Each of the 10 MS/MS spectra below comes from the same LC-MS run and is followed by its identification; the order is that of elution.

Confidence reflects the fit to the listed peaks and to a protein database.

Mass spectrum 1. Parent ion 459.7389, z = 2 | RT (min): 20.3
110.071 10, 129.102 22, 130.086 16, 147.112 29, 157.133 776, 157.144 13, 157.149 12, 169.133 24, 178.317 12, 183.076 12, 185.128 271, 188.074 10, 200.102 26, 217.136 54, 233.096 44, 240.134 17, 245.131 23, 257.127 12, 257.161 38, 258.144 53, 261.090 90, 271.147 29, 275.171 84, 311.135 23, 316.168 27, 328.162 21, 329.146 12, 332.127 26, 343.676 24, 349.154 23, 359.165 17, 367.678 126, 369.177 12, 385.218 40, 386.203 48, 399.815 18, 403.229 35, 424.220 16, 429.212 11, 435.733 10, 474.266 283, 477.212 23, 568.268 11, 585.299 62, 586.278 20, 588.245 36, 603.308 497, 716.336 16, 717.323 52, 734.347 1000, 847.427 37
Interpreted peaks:
y6: 734.347
a2: 157.133
y5: 603.308
y4: 474.266
b2: 185.128
y6^2: 367.678
int ME: 261.090
y2: 275.171
y5-H2O: 585.299
int LM-CO: 217.136
y2-NH3: 258.144
y6-NH3: 717.323
y3-NH3: 386.203
int ME-CO: 233.096
y3-H2O: 385.218
y2-H2O: 257.161
y7: 847.427
y3: 403.229
y1: 147.112
b3: 316.168
int MEA: 332.127
int AQ: 200.102
int LM: 245.131
int EAQ-H2O: 311.135
y1-H2O: 129.102
int AQQ: 328.162
y5-NH3: 586.278
y6-NH3^2: 359.165
y6-H2O: 716.336
y1-NH3: 130.086
y7^2: 424.220
int EAQ: 329.146
Likeliest peptide: ALMEAQQK
Reliability: 99%

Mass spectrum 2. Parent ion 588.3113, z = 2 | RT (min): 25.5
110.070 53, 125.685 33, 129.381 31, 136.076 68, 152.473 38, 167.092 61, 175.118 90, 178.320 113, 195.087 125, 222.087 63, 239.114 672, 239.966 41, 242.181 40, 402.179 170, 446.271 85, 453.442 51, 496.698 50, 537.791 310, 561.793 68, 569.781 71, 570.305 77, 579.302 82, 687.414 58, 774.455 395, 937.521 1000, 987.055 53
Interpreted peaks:
y8: 937.521
b2: 239.114
y7: 774.455
y9^2: 537.791
b3: 402.179
y1: 175.118
y4: 446.271
parent-H2O^2: 579.302
imm Y: 136.076
y6: 687.414
imm H: 110.070
Likeliest peptide: THYSQIVATR
Reliability: 99%

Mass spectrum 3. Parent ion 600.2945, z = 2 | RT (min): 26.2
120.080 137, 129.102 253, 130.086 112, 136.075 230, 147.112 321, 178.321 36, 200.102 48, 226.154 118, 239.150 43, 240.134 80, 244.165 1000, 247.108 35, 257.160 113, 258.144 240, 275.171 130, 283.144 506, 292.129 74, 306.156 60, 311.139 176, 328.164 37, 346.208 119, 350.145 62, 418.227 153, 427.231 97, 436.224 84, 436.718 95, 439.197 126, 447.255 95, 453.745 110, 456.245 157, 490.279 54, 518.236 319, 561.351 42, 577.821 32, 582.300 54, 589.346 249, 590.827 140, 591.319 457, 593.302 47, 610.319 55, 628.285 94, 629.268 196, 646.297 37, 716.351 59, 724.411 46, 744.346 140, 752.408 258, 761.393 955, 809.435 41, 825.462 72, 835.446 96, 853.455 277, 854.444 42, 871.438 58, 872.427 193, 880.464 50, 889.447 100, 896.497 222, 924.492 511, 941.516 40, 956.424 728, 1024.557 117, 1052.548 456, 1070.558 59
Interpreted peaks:
y2: 244.165
y7: 761.393
b8: 956.424
a2: 283.144
y1: 147.112
b4-H2O: 518.236
y1-H2O: 129.102
imm Y: 136.075
y8-NH3: 872.427
b2: 311.139
y4: 456.245
b6: 744.346
imm F: 120.080
b3: 439.197
y2-H2O: 226.154
y1-NH3: 130.086
y8: 889.447
y8-NH3^2: 436.718
y8-H2O^2: 436.224
int YQ: 292.129
int HPD: 350.145
int PAH: 306.156
a6: 716.351
y8-H2O: 871.438
y5: 593.302
Likeliest peptide: FYQPAHPDPK
Reliability: 99%
Probable second peptide in the scan: RVAYVYTAQK [z=2] - y2 275.171, y3 346.208, y4 447.255, b4 490.279, b5 589.346, y5 610.319, b6 752.408, b7 853.455, b8 924.492, b9 1052.548

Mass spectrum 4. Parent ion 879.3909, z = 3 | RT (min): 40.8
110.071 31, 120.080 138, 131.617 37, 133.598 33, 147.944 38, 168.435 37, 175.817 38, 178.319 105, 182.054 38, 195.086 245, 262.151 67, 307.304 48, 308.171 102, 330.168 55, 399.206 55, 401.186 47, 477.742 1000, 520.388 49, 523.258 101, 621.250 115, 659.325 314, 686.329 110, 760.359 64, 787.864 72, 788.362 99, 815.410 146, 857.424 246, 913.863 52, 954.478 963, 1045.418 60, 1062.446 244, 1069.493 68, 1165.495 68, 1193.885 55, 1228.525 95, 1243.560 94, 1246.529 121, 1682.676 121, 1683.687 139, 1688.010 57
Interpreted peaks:
y8^2: 477.742
y8: 954.478
y5: 659.325
y7: 857.424
b2: 195.086
b10: 1062.446
b16+i: 1683.687
imm F: 120.080
b12: 1246.529
b16: 1682.676
int PSFSSD: 621.250
b6: 686.329
b3: 308.171
b5: 523.258
y14^2+i: 788.362
b12-H2O: 1228.525
y11: 1243.560
y14^2: 787.864
y9: 1069.493
y2: 262.151
y6: 760.359
b10-NH3: 1045.418
y3: 399.206
y5^2: 330.168
imm H: 110.071
Likeliest peptide: GHLSQYSSSDPSFSSDPPTPYHSR
Reliability: 99%

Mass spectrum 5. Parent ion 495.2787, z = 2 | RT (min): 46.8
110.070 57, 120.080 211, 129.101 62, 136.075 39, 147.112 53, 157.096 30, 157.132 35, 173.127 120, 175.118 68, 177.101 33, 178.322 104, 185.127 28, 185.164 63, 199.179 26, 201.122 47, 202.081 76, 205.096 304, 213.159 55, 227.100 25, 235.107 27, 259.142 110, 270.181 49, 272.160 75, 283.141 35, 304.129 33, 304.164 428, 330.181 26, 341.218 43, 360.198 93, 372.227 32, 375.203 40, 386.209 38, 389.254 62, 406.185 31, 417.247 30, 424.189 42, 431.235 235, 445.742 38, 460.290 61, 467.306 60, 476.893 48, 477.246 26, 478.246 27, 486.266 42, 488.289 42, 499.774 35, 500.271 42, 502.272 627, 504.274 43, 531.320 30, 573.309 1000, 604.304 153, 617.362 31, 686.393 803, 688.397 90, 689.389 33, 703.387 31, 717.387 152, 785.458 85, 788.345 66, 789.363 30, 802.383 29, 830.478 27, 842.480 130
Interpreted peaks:
y6: 573.309
y7: 686.393
y5: 502.272
b3: 304.164
b2: 205.096
y4: 431.235
imm F: 120.080
y9: 842.480
y3: 360.198
y8: 785.458
y1: 175.118
int VL-CO: 185.164
a4: 389.254
int GV-CO: 129.101
a5: 460.290
int VL: 213.159
int GVL: 270.181
int GVLA: 341.218
b5: 488.289
int LA-CO: 157.132
a2: 177.101
b4: 417.247
int GV: 157.096
int LA: 185.127
Likeliest peptide: FGVLAAAANR
Reliability: 99%

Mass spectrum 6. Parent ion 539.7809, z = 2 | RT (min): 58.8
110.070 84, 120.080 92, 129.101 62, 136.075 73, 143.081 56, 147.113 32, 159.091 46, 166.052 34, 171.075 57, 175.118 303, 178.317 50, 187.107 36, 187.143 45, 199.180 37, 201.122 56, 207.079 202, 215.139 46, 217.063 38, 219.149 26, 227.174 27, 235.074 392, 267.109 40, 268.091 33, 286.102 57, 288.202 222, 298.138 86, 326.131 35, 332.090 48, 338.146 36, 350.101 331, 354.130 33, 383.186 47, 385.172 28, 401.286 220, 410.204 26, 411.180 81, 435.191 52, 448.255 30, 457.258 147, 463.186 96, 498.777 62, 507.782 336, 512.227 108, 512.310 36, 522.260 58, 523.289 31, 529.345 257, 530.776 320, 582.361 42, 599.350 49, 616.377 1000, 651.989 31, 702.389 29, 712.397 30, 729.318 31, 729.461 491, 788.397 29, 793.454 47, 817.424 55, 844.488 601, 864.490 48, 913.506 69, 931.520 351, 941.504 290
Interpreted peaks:
y5: 616.377
y7: 844.488
y6: 729.461
b2: 235.074
y8: 931.520
parent-CH4SO^2: 507.782
b3: 350.101
parent-H2O^2: 530.776
y1: 175.118
y4: 529.345
y2: 288.202
y3: 401.286
a2: 207.079
y8-H2O^2: 457.258
b4: 463.186
y8-H2O: 913.506
b2-CH4SO: 171.075
b3-CH4SO: 286.102
int LS: 201.122
a4: 435.191
y5-NH3: 599.350
b3-H2O: 332.090
b2-H2O: 217.063
int LL-CO: 199.180
int LL: 227.174
Likeliest peptide: M(+15.99)SDLSQLLR
Reliability: 99%

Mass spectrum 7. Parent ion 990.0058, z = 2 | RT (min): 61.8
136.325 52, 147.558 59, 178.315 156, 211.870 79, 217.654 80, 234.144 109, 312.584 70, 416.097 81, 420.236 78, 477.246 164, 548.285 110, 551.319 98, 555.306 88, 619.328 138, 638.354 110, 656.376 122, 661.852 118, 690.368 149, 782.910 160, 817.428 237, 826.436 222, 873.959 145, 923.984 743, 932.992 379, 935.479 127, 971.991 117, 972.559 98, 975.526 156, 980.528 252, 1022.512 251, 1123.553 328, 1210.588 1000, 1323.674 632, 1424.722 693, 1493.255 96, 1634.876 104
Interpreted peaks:
y13: 1210.588
y15: 1424.722
y14: 1323.674
y12: 1123.553
y11: 1022.512
y4: 477.246
y7: 690.368
y6: 619.328
y10: 935.479
b7: 656.376
b7-H2O: 638.354
y5: 548.285
y2: 234.144
y17: 1634.876
y3: 420.236
Likeliest peptide: LSSGPITLSTSSSAAAAGWSK
Reliability: 90%

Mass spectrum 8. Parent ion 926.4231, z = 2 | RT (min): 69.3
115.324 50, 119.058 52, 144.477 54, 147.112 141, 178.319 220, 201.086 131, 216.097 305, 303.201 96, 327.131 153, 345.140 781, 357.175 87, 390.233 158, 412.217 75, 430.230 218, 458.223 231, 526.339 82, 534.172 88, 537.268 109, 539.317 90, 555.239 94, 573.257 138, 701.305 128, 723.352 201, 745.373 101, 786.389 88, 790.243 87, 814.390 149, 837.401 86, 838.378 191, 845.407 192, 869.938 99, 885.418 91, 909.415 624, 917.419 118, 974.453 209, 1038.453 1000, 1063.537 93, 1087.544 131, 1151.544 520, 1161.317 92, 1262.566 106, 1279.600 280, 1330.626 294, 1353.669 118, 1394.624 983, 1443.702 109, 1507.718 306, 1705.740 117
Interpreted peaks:
y9: 1038.453
y12: 1394.624
b4: 345.140
y8: 909.415
y10: 1151.544
y13: 1507.718
b3: 216.097
y12-CH4SO: 1330.626
y11: 1279.600
b5: 458.223
a5: 430.230
y9-CH4SO: 974.453
y6: 723.352
y15-H2O^2: 845.407
y7: 838.378
y4: 390.233
b4-H2O: 327.131
b8: 814.390
y1: 147.112
b6: 573.257
int AE: 201.086
y10-CH4SO: 1087.544
b7: 701.305
parent-H2O^2: 917.419
b16: 1705.740
y5: 537.268
y13-CH4SO: 1443.702
y11-NH3: 1262.566
y3: 303.201
b6-H2O: 555.239
int IDQ: 357.175
Likeliest peptide: SGAEIDQLEADWM(+15.99)SGVK
Reliability: 99%

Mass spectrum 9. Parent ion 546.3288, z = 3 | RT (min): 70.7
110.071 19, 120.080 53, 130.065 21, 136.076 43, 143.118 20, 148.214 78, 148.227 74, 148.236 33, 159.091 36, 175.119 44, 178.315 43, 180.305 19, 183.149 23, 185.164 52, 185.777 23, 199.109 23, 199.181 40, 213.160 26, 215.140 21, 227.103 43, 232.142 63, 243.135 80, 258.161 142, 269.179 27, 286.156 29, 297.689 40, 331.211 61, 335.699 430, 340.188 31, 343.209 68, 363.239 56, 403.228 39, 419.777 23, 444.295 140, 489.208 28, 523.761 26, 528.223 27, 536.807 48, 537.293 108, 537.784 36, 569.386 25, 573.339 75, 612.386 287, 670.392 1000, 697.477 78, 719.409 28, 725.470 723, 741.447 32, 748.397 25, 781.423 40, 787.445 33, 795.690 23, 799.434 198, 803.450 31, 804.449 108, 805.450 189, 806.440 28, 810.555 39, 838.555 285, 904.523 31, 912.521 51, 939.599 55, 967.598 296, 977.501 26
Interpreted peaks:
y6: 670.392
b7: 725.470
y6^2: 335.699
b9: 967.598
b6: 612.386
b8: 838.555
y7: 799.434
y4: 444.295
int LE: 243.135
a7: 697.477
y5: 573.339
y2: 232.142
y3: 331.211
b7^2: 363.239
a9: 939.599
int LV-CO: 185.164
y8: 912.521
y1: 175.119
int EP: 227.103
b6-H2O^2: 297.689
y7-H2O: 781.423
a8: 810.555
int LEP: 340.188
b5-H2O^2: 269.179
int LV: 213.160
b8^2: 419.777
int EP-CO: 199.109
int LE-CO: 215.140
Likeliest peptide: RLIATGLLEPELVGR
Reliability: 99%

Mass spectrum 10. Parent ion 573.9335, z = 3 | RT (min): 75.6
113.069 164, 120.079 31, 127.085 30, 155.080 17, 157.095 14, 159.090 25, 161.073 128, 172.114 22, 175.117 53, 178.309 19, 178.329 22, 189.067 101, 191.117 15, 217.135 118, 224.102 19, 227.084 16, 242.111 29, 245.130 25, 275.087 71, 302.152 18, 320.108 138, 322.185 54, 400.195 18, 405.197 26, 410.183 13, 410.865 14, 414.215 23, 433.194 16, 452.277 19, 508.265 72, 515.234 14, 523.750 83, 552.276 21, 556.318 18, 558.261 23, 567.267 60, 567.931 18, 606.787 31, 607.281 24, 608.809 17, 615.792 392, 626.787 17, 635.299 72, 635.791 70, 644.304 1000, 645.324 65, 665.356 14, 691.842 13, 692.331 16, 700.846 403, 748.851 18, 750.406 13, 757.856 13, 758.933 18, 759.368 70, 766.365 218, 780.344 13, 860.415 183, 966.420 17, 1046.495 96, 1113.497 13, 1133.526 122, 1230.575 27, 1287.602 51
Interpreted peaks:
y10^2: 644.304
y11^2: 700.846
y9^2: 615.792
y12^2: 766.365
y6: 860.415
b3: 320.108
a2: 161.073
y8: 1133.526
int ML-CO: 217.135
b2: 189.067
y7: 1046.495
y7^2: 523.750
y10-H2O^2: 635.299
y3: 508.265
y10-NH3^2: 635.791
y5: 759.368
y4: 645.324
y8^2: 567.267
y2: 322.185
y1: 175.117
y10: 1287.602
imm F: 120.079
y9-H2O^2: 606.787
int GP-CO: 127.085
int GPS: 242.111
y9: 1230.575
a4: 405.197
imm W: 159.090
int ML: 245.130
y9-NH3^2: 607.281
y8-H2O^2: 558.261
int GPS-H2O: 224.102
int MLG: 302.152
parent-H2O^3: 567.931
int GP: 155.080
b4: 433.194
y11-NH3^2: 692.331
y7-NH3^2: 515.234
y11-H2O^2: 691.842
y12-NH3^2: 757.856
Likeliest peptide: GMMLGPSWTNHWFR
Reliability: 99%

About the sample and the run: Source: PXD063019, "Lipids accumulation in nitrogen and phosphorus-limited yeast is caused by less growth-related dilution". The study covers Yarrowia lipolytica and Rhodotorula toruloides. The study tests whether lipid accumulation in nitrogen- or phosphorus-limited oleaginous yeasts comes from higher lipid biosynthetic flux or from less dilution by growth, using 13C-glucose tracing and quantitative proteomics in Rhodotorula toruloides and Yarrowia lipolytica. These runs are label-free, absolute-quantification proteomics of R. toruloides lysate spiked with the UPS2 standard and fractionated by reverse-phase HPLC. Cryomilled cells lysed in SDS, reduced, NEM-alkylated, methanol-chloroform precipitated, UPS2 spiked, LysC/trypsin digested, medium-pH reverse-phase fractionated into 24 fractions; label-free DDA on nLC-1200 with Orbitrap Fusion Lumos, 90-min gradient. Sample conditions: strain: IFO0880; material: cells; method: label-free data-dependent acquisition, Orbitrap Fusion Lumos. Enzyme used for proteolysis: trypsin. The method of fragmentation was HCD.